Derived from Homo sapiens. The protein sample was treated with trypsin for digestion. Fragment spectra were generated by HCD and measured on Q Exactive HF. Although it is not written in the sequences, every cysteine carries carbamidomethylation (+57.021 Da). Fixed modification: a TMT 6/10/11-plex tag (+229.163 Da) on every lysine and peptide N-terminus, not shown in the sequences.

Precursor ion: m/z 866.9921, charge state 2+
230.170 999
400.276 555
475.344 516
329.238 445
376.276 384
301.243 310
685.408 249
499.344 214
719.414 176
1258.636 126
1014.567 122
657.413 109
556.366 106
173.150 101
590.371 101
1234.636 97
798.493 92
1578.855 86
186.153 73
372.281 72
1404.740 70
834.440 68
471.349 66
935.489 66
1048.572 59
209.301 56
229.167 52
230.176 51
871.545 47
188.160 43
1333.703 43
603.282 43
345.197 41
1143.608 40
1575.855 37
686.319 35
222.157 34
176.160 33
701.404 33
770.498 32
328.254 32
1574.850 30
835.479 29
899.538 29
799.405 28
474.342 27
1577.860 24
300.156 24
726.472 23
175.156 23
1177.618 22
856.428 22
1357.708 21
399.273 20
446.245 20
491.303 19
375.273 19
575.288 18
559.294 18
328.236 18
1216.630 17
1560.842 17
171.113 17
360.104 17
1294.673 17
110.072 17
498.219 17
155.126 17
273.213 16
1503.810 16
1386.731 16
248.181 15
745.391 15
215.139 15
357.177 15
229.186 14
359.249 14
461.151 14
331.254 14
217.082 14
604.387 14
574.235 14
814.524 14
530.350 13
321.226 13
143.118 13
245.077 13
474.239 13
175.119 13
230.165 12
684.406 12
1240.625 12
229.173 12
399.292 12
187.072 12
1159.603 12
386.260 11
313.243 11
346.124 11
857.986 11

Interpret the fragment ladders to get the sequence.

The precursor has m/z 866.9921 and charge 2+, which gives a neutral mass of 1731.970 Da.

The y ladder begins at 19.018 (water plus a proton) and is read from the C-terminus:
y1 376.276: +357.258 = K(+229.16)
y2 475.344: +99.068 = V
y3 590.371: +115.027 = D
y4 719.414: +129.043 = E
y5 834.440: +115.026 = D
y6 935.489: +101.049 = T
y7 1048.572: +113.083 = L/I
y8 1177.618: +129.046 = E
y9 1234.636: +57.018 = G
y10 1333.703: +99.067 = V
y11 1404.740: +71.037 = A
Remaining mass between the last y ion and MH+: 328.24 = V with the terminal +229.16

b ions: N-terminus first, starting mass one proton (1.007):
b1 329.238: +328.231 = V with the terminal +229.16
b2 400.276: +71.038 = A
b3 499.344: +99.068 = V
b4 556.366: +57.022 = G
b5 685.408: +129.042 = E
b6 798.493: +113.085 = L/I
b7 899.538: +101.045 = T
b8 1014.567: +115.029 = D
b9 1143.608: +129.041 = E
b10 1258.636: +115.028 = D
b11 1357.708: +99.072 = V
How far from the last b ion to MH+ minus water? 357.26 = K(+229.16)

Matched peptide: VAVGELTDEDVK. Calculated mass: 1731.966 Da. The masses do not tell L from I, so that choice is not read from the ladders.

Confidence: 0.99
Identified fragments: AV-CO internal at 143.118, AV internal at 171.113, GE internal at 187.072, LT internal at 215.139, TD internal at 217.082, tag ion at 230.170, DE internal at 245.077, GEL internal at 300.156, a1+ at 301.243, b1+ at 329.238, TDE internal at 346.124, AVGE internal at 357.177, y1-NH3+ at 359.249, DED internal at 360.104, a2+ at 372.281, y1+ at 376.276, b2+ at 400.276, TDED internal at 461.151, a3+ at 471.349, y2+ at 475.344, b3+ at 499.344, b4+ at 556.366, y3+ at 590.371, a5+ at 657.413, b5+ at 685.408, y4-H2O+ at 701.404, y4+ at 719.414, a6+ at 770.498, b6+ at 798.493, y5+ at 834.440, precursor-H2O++ at 857.986, b7+ at 899.538, y6+ at 935.489, b8+ at 1014.567, y7+ at 1048.572, b9+ at 1143.608, y8-H2O+ at 1159.603, y8+ at 1177.618, y9-H2O+ at 1216.630, y9+ at 1234.636, b10-H2O+ at 1240.625, b10+ at 1258.636, y10+ at 1333.703, b11+ at 1357.708, y11-H2O+ at 1386.731, y11+ at 1404.740
Probable second peptide in the scan: DEEM(ox)IGPIIDK, charge 2, m/z 867.47; its peaks: b2+ at 474.239, y2+ at 491.303, b3+ at 603.282, y3+ at 604.387, y5+ at 814.524, y6+ at 871.545